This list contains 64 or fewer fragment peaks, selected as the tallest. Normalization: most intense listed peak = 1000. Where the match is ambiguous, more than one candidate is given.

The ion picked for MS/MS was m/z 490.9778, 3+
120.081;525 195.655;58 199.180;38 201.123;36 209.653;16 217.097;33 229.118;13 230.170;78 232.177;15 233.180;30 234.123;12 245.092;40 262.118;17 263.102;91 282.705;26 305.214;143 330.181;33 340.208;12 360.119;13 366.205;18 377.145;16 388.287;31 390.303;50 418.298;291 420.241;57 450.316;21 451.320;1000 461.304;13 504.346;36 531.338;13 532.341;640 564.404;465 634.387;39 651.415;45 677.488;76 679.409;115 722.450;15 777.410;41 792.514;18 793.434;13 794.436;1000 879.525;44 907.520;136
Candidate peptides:
1. (+304.21)-LNFDLLK(+304.21) (prob. 0.90)
2. (+304.21)-LNFDLIK(+304.21) (prob. 0.10)
Leucine and isoleucine cannot be told apart here.
Chemical formula: C57[13C]14H117N11[15N]4O17 | Precursor mass error: +0.9 ppm | Matched intensity: 89% | Order not shown by the fragments: none
Matched peaks for the first candidate: 120.081: imm(F) | 201.123: internal DL-CO | 229.118: internal DL | 234.123: internal NF-CO | 262.118: internal NF | 263.102: internal FD | 282.705: y2(2+) | 305.214: tag ion | 377.145: internal NFD | 390.303: a1 | 418.298: b1 | 451.320: y1 | 504.346: a2 | 532.341: b2 | 564.404: y2 | 651.415: a3 | 677.488: y3 | 679.409: b3 | 777.410: b4-NH3 | 792.514: y4 | 794.436: b4 | 879.525: a5 | 907.520: b5

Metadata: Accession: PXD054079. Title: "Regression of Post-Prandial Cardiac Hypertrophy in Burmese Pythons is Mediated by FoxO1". The sample analysed here came from Python bivittatus. Sample conditions: material: heart ventricle tissue; mixed: pooled feeding timepoints (TMT multiplex). The digestion used trypsin. Instrument for these spectra: Q Exactive HF-X. Charge deconvolution was applied to those fragments whose charge was readable.